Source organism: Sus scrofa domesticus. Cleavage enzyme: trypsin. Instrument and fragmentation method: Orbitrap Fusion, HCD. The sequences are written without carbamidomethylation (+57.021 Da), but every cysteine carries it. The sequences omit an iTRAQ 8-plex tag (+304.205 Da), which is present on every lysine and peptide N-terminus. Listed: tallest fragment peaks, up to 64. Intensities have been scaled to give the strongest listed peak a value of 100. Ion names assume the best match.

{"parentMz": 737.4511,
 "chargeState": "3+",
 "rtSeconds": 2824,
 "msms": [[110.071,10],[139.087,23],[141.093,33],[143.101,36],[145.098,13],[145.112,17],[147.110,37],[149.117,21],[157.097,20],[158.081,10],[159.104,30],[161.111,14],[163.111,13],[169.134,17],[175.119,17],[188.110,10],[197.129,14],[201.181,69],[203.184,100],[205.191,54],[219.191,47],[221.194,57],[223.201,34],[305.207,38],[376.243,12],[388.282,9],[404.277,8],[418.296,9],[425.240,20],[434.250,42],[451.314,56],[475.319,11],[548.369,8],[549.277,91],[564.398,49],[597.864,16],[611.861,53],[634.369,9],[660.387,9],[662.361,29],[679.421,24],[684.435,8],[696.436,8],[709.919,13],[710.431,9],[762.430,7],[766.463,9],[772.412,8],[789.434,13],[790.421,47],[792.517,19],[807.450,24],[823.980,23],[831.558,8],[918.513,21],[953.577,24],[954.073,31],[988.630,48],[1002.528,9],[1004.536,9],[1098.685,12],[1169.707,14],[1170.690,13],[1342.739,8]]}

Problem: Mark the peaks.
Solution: 451.314 is y(1) +K | 564.398 is y(2) +L | 679.421 is y(3) +D | 792.517 is y(4) +L | 988.630 is y(6) +PV | 434.250 is b(1) +E | 549.277 is b(2) +D | 662.361 is b(3) +L | 790.421 is b(4) +Q | 611.861 is b(5)²⁺ +K | 660.387 is b(6)²⁺ +P | 709.919 is b(7)²⁺ +V | 766.463 is b(8)²⁺ +L | 823.980 is b(9)²⁺ +D | 772.412 is b(4)-H2O | 634.369 is a(3) | 305.207 is whole tag

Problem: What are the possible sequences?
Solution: EDLQKPVLDLK (confidence 99%)

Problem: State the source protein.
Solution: Titin (A0A480SN35), residues 12971 to 12981 (not unique: other genes encoding it, 19).